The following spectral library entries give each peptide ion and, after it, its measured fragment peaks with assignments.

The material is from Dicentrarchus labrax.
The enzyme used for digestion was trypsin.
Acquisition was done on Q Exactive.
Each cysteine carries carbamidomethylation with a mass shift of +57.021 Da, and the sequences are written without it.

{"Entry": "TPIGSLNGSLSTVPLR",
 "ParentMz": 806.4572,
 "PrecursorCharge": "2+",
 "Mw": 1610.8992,
 "mz": [120.081,136.076,171.113,173.129,175.119,183.149,199.108,201.123,211.144,217.133,240.134,245.128,268.166,294.181,312.191,328.165,337.187,346.176,355.198,368.229,369.213,385.255,402.246,420.224,438.234,450.271,456.245,461.203,484.325,523.323,531.289,532.241,541.334,551.319,584.309,585.371,631.308,657.843,668.347,672.403,697.364,706.369,755.932,781.431,785.488,797.451,797.950,872.520,880.500,881.515,929.541,951.536,1026.557,1043.584,1066.563,1156.668,1167.611,1243.701,1282.712,1283.702,1300.722,1314.682,1411.730,1413.807],
 "intensity": [11.5,6.4,39.1,28.5,28.2,29.6,41.7,8.3,15.8,31.6,5.5,19.9,12.7,13.5,22.9,4.7,6.4,14.3,8.4,10.5,14.1,71.8,8.9,7.1,13.6,6.6,10.1,18.3,9.4,5.7,12.5,13.4,7.8,13.5,7.7,8.9,11.9,4.8,42.5,30.7,8.4,52.4,17.9,42.4,23.4,7.7,11.6,18.1,22.7,6.6,57.4,26.8,5.0,81.1,25.3,35.2,30.7,26.1,5.5,10.8,100.0,10.7,11.8,26.7],
 "ann": ["","","a2","","y1","internal-PI-CO","b2","","internal-PI","","","","internal-PIG","b3-H2O","b3","","","","internal-PIGS","y3-NH3","b4","y3","","","b5-H2O","","b5","","y4","","","","","b6-H2O","","y5","","","","y6","","","y15²⁺","","y7","p-H2O²⁺","p-NH3²⁺","y8","","","y9","","y10-NH3","y10","","y11","","y12","y13-H2O","y13-NH3","y13","","","y14"]}
Match confidence: 99%

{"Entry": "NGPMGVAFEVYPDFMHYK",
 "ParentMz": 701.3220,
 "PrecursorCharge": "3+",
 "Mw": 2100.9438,
 "mz": [145.097,147.113,149.074,159.092,173.092,175.119,191.118,199.180,201.123,210.087,213.087,219.113,224.103,226.155,228.134,229.118,252.098,260.106,260.197,269.124,277.118,286.121,301.129,310.176,342.108,348.155,359.135,364.161,424.200,440.160,447.235,469.215,514.141,539.227,542.224,573.315,600.259,610.265,628.254,670.366,725.343,732.338,763.324,778.441,791.317,796.453,804.435,817.435,835.452,835.955,840.371,886.379,890.972,903.401,909.543,937.423,946.477,1012.457,1045.544,1100.486,1168.729,1199.559,1217.592,1328.590],
 "intensity": [32.5,14.7,7.4,20.8,25.1,6.8,8.4,7.2,6.8,6.9,10.7,12.3,11.9,7.2,9.9,8.1,13.2,8.7,9.9,12.3,16.3,8.3,11.0,10.9,14.1,13.2,19.5,9.0,6.8,10.1,23.5,20.0,8.2,8.7,8.3,12.4,10.0,6.8,22.8,92.7,24.5,13.8,9.0,8.4,25.3,7.3,6.8,39.3,11.6,14.7,18.7,8.1,12.5,7.3,8.5,100.0,29.6,9.1,6.9,31.3,21.1,10.0,10.4,7.9],
 "ann": ["","y1","","","","","","","","","","","","","internal-GVA","","b3-NH3","","","b3","","internal-GPM","","y2","","internal-AFE","","","","b5-NH3","y3","y7²⁺","","b6-NH3","","","","b7-NH3","internal-PDFMH","","y5","","","","internal-PDFMHY","","","","","","y6","b9-NH3","","b9","","y7","","","","y8","","y9","","y10"]}
Match confidence: 99%

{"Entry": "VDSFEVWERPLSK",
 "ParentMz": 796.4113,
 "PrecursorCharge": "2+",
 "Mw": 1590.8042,
 "mz": [110.071,120.081,129.066,129.102,130.086,136.076,147.113,175.119,187.108,201.124,207.113,215.102,219.149,229.118,233.165,234.145,235.108,246.181,261.160,277.118,284.123,288.202,291.166,302.134,344.145,359.203,362.203,364.149,376.186,393.249,403.197,433.240,444.282,457.277,479.177,548.269,560.234,578.246,600.383,636.335,666.339,676.327,689.358,689.863,729.424,773.396,787.409,832.467,862.405,886.477,898.479,915.504,987.523,1014.573,1085.487,1085.601,1102.553,1125.607,1143.617,1148.536,1218.548,1231.596,1330.668,1331.662],
 "intensity": [14.3,100.0,7.3,34.3,17.8,12.7,30.7,17.9,9.2,10.6,17.2,20.4,10.3,7.5,92.2,14.2,13.6,7.8,80.6,12.7,12.1,9.9,17.7,21.1,8.3,8.7,10.2,10.5,7.9,7.3,9.3,7.8,14.3,11.4,12.1,7.4,8.7,15.7,22.9,10.5,7.3,12.4,7.9,8.4,20.6,24.6,7.2,8.6,18.0,8.7,9.2,79.9,12.1,42.9,13.1,7.7,10.2,7.3,27.6,7.1,10.2,17.0,8.4,15.5],
 "ann": ["","immonium F","","y1-H2O","y1-NH3","","y1","","a2","internal-LS","internal-SF-CO","b2","","internal-EV","","y2","internal-SF","","","internal-FE","b3-H2O","","","b3","","","","internal-SFE","internal-FEV","","","","y4","","internal-DSFE","","b5-H2O","b5","y5","","","","y11²⁺","y11²⁺ M+1","y6","","p-H2O²⁺","","","","y7-NH3","y7","","y8","","","","y9-H2O","y9","b9","","","",""]}
Match confidence: 99%

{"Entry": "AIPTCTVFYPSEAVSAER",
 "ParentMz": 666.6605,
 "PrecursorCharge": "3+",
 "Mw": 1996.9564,
 "mz": [143.118,147.113,157.097,157.134,159.091,167.081,171.113,175.119,183.149,185.092,185.128,187.144,197.129,199.108,201.123,215.139,221.128,240.134,242.149,244.165,258.160,278.113,296.124,314.134,331.143,341.127,351.167,359.028,359.138,361.152,371.228,375.198,385.171,442.175,460.186,462.230,473.235,541.244,559.255,561.298,598.392,605.306,632.336,678.328,685.424,688.311,706.321,734.349,739.335,761.377,841.388,848.409,851.372,858.394,869.385,881.417,902.397,927.452,945.463,955.542,1016.440,1108.527,1118.581,1255.593],
 "intensity": [32.7,12.7,10.4,50.3,9.9,14.2,19.6,28.9,11.3,19.0,14.6,8.0,6.8,11.3,7.2,8.7,11.2,7.7,7.5,36.9,6.7,6.5,17.7,8.9,6.4,14.4,7.5,19.3,12.9,6.9,9.6,9.2,11.0,19.4,18.0,51.3,20.8,17.6,20.8,39.1,10.2,18.8,45.5,6.8,13.8,10.9,28.7,16.1,15.5,33.8,6.4,52.1,7.7,10.3,15.5,24.2,6.9,19.9,100.0,7.9,8.0,13.6,7.0,18.9],
 "ann": ["internal-AV-CO","","internal-PS-CO","a2","","internal-PS-H2O","internal-AV","y1","","internal-PS","b2","","","internal-PT","internal-TV","","","","","","","","internal-PSE-H2O","internal-PSE","","internal-PTC-H2O","","","internal-PTC","internal-CTV","","y3","internal-PSEA","","internal-PTCT","y4","y9²⁺","","internal-PTCTV","y5","","","y6","","","","internal-PTCTVF","","","y7","","y8","","","","","","y9-H2O","y9","","","y10","","y11"]}
Match confidence: 99%

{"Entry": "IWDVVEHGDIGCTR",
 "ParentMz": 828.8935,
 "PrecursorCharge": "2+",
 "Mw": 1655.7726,
 "mz": [129.102,141.102,144.565,151.723,175.119,201.123,203.061,300.171,301.729,302.115,337.946,359.204,401.181,415.197,422.766,470.461,488.983,500.622,588.903,592.585,606.304,691.244,778.351,915.408,951.426,967.338,992.962,1044.452,1143.521,1485.237],
 "intensity": [37.6,45.9,37.1,34.9,67.1,36.4,34.5,41.0,30.4,38.0,33.9,77.9,43.3,86.5,34.3,29.9,31.0,29.9,31.9,36.2,100.0,37.9,89.6,83.2,34.7,34.6,34.5,90.9,52.8,44.0],
 "ann": ["","","","","y1","","","b2","","internal-WD","","","internal-WDV","b3","","","","","","","y5","","y7","y8","","","","y9","y10",""]}
Match confidence: 99%

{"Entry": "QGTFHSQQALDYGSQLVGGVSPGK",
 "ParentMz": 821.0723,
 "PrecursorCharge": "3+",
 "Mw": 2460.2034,
 "mz": [171.113,185.092,185.128,186.124,204.134,216.098,221.092,229.118,251.103,255.109,273.119,279.097,283.176,300.155,301.187,336.119,370.208,386.203,388.219,418.172,448.705,449.200,457.710,484.223,484.718,487.286,493.229,526.240,544.308,552.252,553.254,554.236,589.271,598.278,601.330,607.282,641.268,658.293,700.398,708.320,752.332,768.341,769.329,786.352,813.482,896.402,897.384,914.410,924.515,941.540,967.438,968.423,985.450,1028.570,1081.508,1085.598,1098.532,1195.548,1196.535,1213.563,1248.663,1359.602,1363.691,1377.625],
 "intensity": [5.3,4.8,3.9,6.3,15.7,11.1,6.0,4.8,11.5,3.8,6.9,8.2,10.4,6.6,100.0,5.3,4.1,6.1,52.3,4.4,8.1,6.2,5.0,9.8,9.3,4.0,8.2,4.9,13.9,4.1,7.2,8.1,3.9,14.7,72.8,7.6,6.0,5.8,55.1,4.4,4.3,4.0,11.7,11.3,33.7,3.9,18.4,6.3,5.8,6.0,4.9,21.3,10.2,9.4,13.9,22.6,12.4,8.2,31.4,10.4,9.0,4.5,10.9,4.2],
 "ann": ["","internal-SP","internal-AL","y2-H2O","y2","internal-SQ","internal-YG","internal-LD","internal-DY-CO","internal-GSQ-H2O","internal-GSQ","internal-DY","y3-H2O","internal-ALD","y3","internal-DYG","y4-H2O","internal-GSQL","y4","","b8-H2O²⁺","b8-NH3²⁺","b8²⁺","b9-H2O²⁺","b9-NH3²⁺","y5","b9²⁺","","y6","","b5-H2O","b5-NH3","","b11-H2O²⁺","y7","b11²⁺","b6-NH3","b6","y8","b13-H2O²⁺","b14-NH3²⁺","b7-H2O","b7-NH3","b7","y9","b8-H2O","b8-NH3","b8","y10-NH3","y10","b9-H2O","b9-NH3","b9","y11","b10-NH3","y12","b10","b11-H2O","b11-NH3","b11","y13","b12-NH3","y14",""]}
Match confidence: 99%